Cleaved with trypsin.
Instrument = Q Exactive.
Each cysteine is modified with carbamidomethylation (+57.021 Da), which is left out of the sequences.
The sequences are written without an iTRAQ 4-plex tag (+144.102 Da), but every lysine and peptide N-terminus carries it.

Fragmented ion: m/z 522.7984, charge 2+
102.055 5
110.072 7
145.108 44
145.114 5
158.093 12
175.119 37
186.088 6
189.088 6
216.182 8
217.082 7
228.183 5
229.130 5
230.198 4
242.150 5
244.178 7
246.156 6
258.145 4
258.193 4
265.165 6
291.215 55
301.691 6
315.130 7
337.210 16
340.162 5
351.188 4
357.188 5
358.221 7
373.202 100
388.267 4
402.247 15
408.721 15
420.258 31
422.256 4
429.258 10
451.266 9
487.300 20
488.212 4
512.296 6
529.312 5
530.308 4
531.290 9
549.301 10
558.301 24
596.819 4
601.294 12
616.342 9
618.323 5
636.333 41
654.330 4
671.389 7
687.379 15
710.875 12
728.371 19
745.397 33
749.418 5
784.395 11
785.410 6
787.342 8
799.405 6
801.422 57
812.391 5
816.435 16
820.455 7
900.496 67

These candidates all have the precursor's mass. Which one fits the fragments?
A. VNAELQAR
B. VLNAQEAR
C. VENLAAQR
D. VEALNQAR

Final answer: A, VNAELQAR. The counts of b and y ions that match are 11 for A, 4 for B, 4 for C and 5 for D.

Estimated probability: 0.99
Matched peaks: 175.119 is y1 +R, 246.156 is y2 +A, 487.300 is y4 +LQ, 616.342 is y5 +E, 687.379 is y6 +A, 801.422 is y7 +N, 244.178 is b1 +V, 358.221 is b2 +N, 429.258 is b3 +A, 558.301 is b4 +E, 671.389 is b5 +L, 158.093 is y1-NH3, 229.130 is y2-NH3, 357.188 is y3-NH3, 784.395 is y7-NH3, 216.182 is a1, 530.308 is a4, 315.130 is internal-NAE, 102.055 is immonium E, 145.108 is tag ion